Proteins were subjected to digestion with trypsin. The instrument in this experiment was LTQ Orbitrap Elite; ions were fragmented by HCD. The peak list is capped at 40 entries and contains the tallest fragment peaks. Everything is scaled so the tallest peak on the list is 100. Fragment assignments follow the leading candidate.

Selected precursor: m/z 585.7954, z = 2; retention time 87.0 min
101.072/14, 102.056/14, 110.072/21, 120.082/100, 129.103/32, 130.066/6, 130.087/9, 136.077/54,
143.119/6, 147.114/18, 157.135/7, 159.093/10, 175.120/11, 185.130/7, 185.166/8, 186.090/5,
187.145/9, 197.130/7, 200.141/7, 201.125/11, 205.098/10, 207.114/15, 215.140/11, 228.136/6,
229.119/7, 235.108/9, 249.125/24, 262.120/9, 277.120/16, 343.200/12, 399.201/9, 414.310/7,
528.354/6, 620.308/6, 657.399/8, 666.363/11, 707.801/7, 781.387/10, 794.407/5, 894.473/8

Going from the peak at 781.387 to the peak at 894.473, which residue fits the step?
The separation is 113.086, consistent with leucine or isoleucine (L/I) at residue mass 113.084.

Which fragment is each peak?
{"y1 +K": 147.11, "y3 +HD": 399.20, "y6 +GPI": 666.36, "y7 +D": 781.39, "y8 +I": 894.47, "b2 +FE": 277.12, "y1-H2O": 129.10, "y1-NH3": 130.09, "a2": 249.13, "int(ID-CO)": 201.13, "int(ID)": 229.12, "imm(E)": 102.06, "imm(H)": 110.07, "imm(F)": 120.08}

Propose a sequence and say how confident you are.
FEIDGPIHDK - almost certain, 99%

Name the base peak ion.
Identity of m/z 120.082: imm(F) - the immonium ion of phenylalanine.

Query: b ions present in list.
b2.